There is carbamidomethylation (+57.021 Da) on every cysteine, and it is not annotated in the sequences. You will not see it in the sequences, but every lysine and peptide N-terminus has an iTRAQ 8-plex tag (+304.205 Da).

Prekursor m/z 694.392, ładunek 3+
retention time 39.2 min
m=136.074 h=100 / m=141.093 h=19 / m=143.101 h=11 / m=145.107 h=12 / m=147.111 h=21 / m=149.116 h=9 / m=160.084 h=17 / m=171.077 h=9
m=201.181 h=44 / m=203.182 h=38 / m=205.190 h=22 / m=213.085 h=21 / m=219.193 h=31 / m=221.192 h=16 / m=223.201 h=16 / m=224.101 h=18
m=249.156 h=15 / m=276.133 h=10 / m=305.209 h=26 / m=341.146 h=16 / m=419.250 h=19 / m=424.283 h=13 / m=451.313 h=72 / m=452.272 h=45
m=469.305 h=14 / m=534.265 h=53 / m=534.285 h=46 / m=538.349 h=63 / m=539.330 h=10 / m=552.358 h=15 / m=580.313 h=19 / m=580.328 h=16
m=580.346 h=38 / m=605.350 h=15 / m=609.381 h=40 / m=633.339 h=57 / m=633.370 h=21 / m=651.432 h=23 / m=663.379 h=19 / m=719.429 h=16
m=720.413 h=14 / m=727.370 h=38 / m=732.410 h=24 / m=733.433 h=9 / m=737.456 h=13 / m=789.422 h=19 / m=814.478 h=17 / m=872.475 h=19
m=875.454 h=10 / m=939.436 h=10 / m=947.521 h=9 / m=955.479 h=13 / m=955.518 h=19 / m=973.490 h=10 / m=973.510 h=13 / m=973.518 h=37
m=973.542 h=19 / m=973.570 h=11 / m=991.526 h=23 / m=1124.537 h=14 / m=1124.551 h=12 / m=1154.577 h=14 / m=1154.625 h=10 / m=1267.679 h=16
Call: NDVVGTTYLYLSK (confidence 99%)
Formula: C81[13C]14H153N21[15N]2O28
Calculated mass: 2080.1666 Da
Matched intensity: 40%
Bond coverage: 11 of 12
Protein match: Myoferlin (Myof, Q69ZN7)
Protein positions: 451-463
Peak labels:
451.313  y1+
538.349  y2+
651.432  y3+
814.478  y4+
419.250  b1+
534.285  b2+
633.339  b3+
732.410  b4+
789.422  b5+
991.526  b7+
1154.577  b8+
1267.679  b9+
872.475  b6-H2O+
973.518  b7-H2O+
605.350  a3+
136.074  imm(Y)
305.209  tag ion

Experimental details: Origin (species): Mus musculus. The sample: material: cultured fibroblast cells; time: 24 h treatment; medium: DMEM with 10% fetal bovine serum; mixed in run: normal NIH-3T3 and Ras-transformed NIH-3T3 cells treated with vehicle (DMSO), geldanamycin, PU-H71 or pochoxime A. The sample was digested using trypsin. Instrument of acquisition: TripleTOF 5600.